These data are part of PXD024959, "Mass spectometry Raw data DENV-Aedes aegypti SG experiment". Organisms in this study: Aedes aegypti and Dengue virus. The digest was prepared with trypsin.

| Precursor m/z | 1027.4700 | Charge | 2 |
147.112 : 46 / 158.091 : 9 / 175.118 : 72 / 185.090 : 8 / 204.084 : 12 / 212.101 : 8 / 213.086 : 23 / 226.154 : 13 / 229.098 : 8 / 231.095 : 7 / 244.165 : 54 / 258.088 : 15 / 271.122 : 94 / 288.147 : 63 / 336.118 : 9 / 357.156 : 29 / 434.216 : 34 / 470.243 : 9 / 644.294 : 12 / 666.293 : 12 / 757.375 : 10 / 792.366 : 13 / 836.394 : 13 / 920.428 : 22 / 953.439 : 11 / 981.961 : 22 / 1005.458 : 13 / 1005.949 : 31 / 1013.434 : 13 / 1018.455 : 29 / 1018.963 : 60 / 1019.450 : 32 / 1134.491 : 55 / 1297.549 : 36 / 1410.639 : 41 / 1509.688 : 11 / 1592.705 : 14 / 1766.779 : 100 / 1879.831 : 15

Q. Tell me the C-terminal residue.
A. The residue is arginine (R).

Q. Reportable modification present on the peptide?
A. Yes, the peptide has carbamidomethylation on C4.

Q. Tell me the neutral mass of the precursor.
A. 2052.925 Da, calculated as (m/z − 1.00728) × 2.

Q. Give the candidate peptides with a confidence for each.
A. MRPC[Carbamidomethyl]VLYGGNNTQEQMR, 99%

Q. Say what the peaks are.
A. [(158.091, "y1-NH3"), (175.118, "y1"), (258.088, "int PC[Carbamidomethyl]"), (271.122, "b2-NH3"), (288.147, "b2"), (357.156, "int PC[Carbamidomethyl]V"), (434.216, "y3"), (470.243, "int PC[Carbamidomethyl]VL"), (644.294, "b5"), (757.375, "b6"), (792.366, "y6"), (920.428, "b7"), (953.439, "y16-NH3++"), (1018.455, "precursor-H2O++"), (1018.963, "precursor-NH3++"), (1134.491, "y10"), (1297.549, "y11"), (1410.639, "y12"), (1509.688, "y13"), (1766.779, "y15"), (1879.831, "b16")]

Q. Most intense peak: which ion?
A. The ion y15 gives the peak at m/z 1766.779; it corresponds to the last 15 residues (PCVLYGGNNTQEQMR), charge 1+.